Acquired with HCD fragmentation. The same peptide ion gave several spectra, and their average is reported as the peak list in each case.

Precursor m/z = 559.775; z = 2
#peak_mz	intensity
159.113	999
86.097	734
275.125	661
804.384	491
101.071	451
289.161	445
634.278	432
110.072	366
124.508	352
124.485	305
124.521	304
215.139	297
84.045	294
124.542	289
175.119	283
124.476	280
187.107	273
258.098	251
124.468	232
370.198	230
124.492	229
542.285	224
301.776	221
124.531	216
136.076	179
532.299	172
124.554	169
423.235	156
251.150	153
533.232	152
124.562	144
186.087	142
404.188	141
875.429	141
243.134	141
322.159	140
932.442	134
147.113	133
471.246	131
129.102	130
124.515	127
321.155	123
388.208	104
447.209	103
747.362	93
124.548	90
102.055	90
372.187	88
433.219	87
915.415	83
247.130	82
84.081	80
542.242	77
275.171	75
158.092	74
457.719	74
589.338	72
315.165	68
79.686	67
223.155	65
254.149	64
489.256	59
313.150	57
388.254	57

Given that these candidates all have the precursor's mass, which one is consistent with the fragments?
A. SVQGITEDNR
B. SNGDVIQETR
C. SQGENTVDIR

A
Series b and y, matched ions: 11 for A, 1 for B and 1 for C.

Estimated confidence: high, 99%
Identified fragments: 159.113 is a2+, 86.097 is imm(L/I), 804.384 is y7+, 101.071 is imm(Q), 289.161 is y2+, 634.278 is y5+, 84.045 is imm(E-H2O), 175.119 is y1+, 187.107 is b2+, 533.232 is y4+, 404.188 is y3+, 932.442 is y8+, 747.362 is y6+, 102.055 is imm(E), 372.187 is b4+, 915.415 is y8-NH3+, 158.092 is y1-NH3+, 457.719 is y8-H2O++, 315.165 is b3+